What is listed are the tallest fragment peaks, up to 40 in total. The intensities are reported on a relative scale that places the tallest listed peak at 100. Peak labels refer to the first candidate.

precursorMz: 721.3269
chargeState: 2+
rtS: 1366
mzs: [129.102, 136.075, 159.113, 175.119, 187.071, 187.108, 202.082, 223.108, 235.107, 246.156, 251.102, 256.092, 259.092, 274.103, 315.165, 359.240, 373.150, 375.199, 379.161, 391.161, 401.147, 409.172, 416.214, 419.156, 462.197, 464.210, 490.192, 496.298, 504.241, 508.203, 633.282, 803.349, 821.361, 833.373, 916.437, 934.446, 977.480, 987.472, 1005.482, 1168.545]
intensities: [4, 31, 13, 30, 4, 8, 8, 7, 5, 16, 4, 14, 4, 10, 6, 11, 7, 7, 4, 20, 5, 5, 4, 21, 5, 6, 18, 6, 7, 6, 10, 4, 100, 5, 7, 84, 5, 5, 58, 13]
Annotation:
- 136.075: imm. Y
- 175.119: y1
- 187.071: b2
- 223.108: SY-CO internal
- 235.107: YA internal
- 251.102: SY internal
- 256.092: b3-H2O
- 259.092: EE internal
- 274.103: b3
- 375.199: y3
- 379.161: GSYA internal
- 419.156: b4-H2O
- 490.192: b5-H2O
- 504.241: y4
- 508.203: b5
- 633.282: y5
- 803.349: y7-H2O
- 821.361: y7
- 916.437: y8-H2O
- 934.446: y8
- 987.472: y9-H2O
- 1005.482: y9
- 1168.545: y10
Call: EGSYALTSEEAER (almost certain, 99%)
Formula: C59H92N16O26 | Bonds covered: 9 of 12 | Protein: Caveolae-associated protein 2 (CAVIN2, O95810) | Location: 396-408 | Neutral mass: 1440.639 Da | Specificity: one end was not made by the enzyme | Stretches of unproven order: E1-G2, T7-S8, A11-E12

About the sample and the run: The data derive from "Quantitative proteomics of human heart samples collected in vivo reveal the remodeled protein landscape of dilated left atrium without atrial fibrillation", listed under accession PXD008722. organism=Homo sapiens. Recorded for this sample: material: right atrium biopsy; clinical group: mitral valve regurgitation; fraction: 5. Proteolysis was carried out with trypsin. MS/MS on Q Exactive, fragmentation by HCD.